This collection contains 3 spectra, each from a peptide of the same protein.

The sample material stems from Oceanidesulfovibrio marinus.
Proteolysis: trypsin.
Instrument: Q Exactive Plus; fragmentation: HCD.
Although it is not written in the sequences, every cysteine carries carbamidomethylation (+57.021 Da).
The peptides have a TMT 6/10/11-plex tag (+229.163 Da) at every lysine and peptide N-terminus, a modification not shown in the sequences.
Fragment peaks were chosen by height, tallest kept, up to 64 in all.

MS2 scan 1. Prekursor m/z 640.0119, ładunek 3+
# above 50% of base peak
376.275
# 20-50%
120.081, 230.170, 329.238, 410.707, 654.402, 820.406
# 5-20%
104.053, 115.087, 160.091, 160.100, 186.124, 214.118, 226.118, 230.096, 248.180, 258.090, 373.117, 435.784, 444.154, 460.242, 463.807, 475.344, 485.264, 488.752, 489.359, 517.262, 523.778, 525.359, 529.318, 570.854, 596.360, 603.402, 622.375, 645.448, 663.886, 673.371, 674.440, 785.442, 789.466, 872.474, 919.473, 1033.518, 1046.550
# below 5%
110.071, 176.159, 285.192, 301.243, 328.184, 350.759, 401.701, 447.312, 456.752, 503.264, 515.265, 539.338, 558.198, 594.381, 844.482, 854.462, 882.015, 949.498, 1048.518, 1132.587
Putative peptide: VPVEMSPCDANIK (near certain)
Explained peaks: imm(M) = 104.05; internal PC-CO = 230.10; whole tag = 230.17; internal PC = 258.09; a1 = 301.24; b1 = 329.24; internal PCD = 373.12; y1 = 376.28; internal PCDA = 444.15; y2 = 489.36; y7-NH3++ = 515.27; y7++ = 523.78; b3 = 525.36; internal PCDAN = 558.20; y3 = 603.40; b4 = 654.40; y4 = 674.44; b5 = 785.44; y5 = 789.47; a6 = 844.48; b6-H2O = 854.46; b6 = 872.47; y6 = 949.50; y7 = 1046.55

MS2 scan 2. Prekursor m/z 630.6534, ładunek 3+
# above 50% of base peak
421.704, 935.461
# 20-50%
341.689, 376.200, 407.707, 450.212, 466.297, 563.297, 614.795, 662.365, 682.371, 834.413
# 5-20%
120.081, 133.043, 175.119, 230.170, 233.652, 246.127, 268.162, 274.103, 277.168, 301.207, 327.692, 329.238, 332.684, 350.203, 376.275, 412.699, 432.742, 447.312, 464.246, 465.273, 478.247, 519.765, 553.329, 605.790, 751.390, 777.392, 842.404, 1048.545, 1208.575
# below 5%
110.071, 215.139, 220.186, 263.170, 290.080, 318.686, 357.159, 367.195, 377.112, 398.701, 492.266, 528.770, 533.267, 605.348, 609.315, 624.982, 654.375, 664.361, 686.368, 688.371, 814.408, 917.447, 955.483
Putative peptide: VHSECLTGDVLGSMR (near certain)
Explained peaks: imm(H) = 110.07; imm(C(cam)) = 133.04; y1 = 175.12; internal LT = 215.14; whole tag = 230.17; b2++ = 233.65; b3-H2O++ = 268.16; internal TGD = 274.10; b3++ = 277.17; internal EC = 290.08; b1 = 329.24; b4-H2O++ = 332.68; b4++ = 341.69; internal SEC = 377.11; b5-H2O++ = 412.70; b5++ = 421.70; y4 = 450.21; b2 = 466.30; b6++ = 478.25; b7-H2O++ = 519.77; b7++ = 528.77; b3 = 553.33; y5 = 563.30; b9-H2O++ = 605.79; b9++ = 614.80; precursor-NH3+++ = 624.98; a4 = 654.38; y6 = 662.37; b4-H2O = 664.36; b4 = 682.37; y7 = 777.39; a5 = 814.41; y8 = 834.41; b5 = 842.40; y9-H2O = 917.45; y9 = 935.46; b6 = 955.48; y10 = 1048.55; y11 = 1208.58

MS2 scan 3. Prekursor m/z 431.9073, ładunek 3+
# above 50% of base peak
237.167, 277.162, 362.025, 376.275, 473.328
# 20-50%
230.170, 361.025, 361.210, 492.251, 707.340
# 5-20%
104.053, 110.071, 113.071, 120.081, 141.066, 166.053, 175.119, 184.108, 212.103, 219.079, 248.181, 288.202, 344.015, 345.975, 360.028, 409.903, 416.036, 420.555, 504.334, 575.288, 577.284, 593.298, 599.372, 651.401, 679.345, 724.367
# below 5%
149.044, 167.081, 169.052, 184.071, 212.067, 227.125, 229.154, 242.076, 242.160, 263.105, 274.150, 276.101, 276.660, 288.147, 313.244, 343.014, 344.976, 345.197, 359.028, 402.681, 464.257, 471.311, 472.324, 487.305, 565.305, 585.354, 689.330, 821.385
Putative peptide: MMTNNPK (near certain)
Explained peaks: imm(M) = 104.05; internal NP-CO = 184.11; internal NP = 212.10; whole tag = 230.17; y2++ = 237.17; b1 = 361.21; y1 = 376.28; a2 = 464.26; y2 = 473.33; b2 = 492.25; a3 = 565.31; b3-H2O = 575.29; b3 = 593.30; a4 = 679.35; b4-H2O = 689.33; b4 = 707.34; b5 = 821.39

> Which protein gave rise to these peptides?
Riboflavin biosynthesis protein RibBA (ribBA, A0A6M4X8P4).

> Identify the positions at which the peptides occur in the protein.
VHSECLTGDVLGSMR (254-268), MMTNNPK (351-357), VPVEMSPCDANIK (373-385).

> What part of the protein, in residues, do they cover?
In residues: 35 of 413, or 8%.